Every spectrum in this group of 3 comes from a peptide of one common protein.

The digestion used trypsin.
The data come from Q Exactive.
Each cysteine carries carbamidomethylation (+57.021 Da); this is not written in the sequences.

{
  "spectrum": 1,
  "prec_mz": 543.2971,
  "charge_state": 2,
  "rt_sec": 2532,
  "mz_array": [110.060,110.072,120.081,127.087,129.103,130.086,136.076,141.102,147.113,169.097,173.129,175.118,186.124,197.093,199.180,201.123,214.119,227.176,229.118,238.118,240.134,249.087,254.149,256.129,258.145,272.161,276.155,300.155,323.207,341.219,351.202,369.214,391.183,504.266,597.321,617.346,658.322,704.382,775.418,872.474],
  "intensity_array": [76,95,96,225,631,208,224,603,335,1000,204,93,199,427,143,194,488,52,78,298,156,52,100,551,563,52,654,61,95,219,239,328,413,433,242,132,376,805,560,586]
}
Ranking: {"VNPASIIDEK": "99%"}
Assignments: 147.113 = y1, 276.155 = y2, 391.183 = y3, 504.266 = y4, 617.346 = y5, 704.382 = y6, 775.418 = y7, 872.474 = y8, 214.119 = b2, 129.103 = y1-H2O, 130.086 = y1-NH3, 258.145 = y2-H2O, 197.093 = b2-NH3, 186.124 = a2, 141.102 = PA-CO internal, 169.097 = PA internal, 173.129 = SI-CO internal, 199.180 = II-CO internal, 201.123 = SI internal, 227.176 = II internal, 229.118 = ID internal, 238.118 = PAS-H2O internal, 254.149 = ASI-H2O internal, 256.129 = PAS internal, 272.161 = ASI internal, 369.214 = PASI internal, 597.321 = PASIID internal

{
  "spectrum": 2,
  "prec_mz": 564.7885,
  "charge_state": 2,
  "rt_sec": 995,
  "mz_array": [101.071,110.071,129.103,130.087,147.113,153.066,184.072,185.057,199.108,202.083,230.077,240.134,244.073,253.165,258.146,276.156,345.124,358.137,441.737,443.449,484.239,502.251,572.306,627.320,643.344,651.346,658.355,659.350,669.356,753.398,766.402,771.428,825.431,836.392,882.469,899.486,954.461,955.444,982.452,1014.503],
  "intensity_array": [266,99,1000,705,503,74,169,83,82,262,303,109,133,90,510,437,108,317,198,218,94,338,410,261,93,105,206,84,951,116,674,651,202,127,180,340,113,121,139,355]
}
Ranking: {"NDQLRPEEK": "99%"}
Assignments: 147.113 = y1, 276.156 = y2, 502.251 = y4, 658.355 = y5, 771.428 = y6, 899.486 = y7, 1014.503 = y8, 230.077 = b2, 358.137 = b3, 627.320 = b5, 982.452 = b8, 129.103 = y1-H2O, 130.087 = y1-NH3, 258.146 = y2-H2O, 484.239 = y4-H2O, 882.469 = y7-NH3, 441.737 = y7-NH3 2+, 836.392 = b7-NH3, 202.083 = a2, 954.461 = a8, 101.071 = Imm-Q

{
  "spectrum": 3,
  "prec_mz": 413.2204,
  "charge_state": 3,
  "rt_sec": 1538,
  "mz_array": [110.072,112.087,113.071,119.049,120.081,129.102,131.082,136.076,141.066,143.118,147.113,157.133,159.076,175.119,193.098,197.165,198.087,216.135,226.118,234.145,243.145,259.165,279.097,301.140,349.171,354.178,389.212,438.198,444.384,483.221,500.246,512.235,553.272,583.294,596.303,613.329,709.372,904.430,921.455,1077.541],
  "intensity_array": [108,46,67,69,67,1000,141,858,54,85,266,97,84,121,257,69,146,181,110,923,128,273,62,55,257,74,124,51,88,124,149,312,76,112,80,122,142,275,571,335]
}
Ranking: {"KNEQLIYDSK": "99%"}
Assignments: 147.113 = y1, 234.145 = y2, 349.171 = y3, 512.235 = y4, 243.145 = b2, 500.246 = b4, 613.329 = b5, 129.102 = y1-H2O, 216.135 = y2-H2O, 226.118 = b2-NH3, 113.071 = b2-H2O 2+, 354.178 = b3-H2O, 483.221 = b4-NH3, 596.303 = b5-NH3, 279.097 = YD internal, 136.076 = Imm-Y

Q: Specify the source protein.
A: Uncharacterized protein (FUT82_07425, A0A0B7GVD1, Treponema phagedenis).

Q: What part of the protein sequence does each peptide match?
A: VNPASIIDEK (119-128), KNEQLIYDSK (142-151), NDQLRPEEK (165-173).

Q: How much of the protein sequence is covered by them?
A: Together they cover 29 out of 389 residues (7%).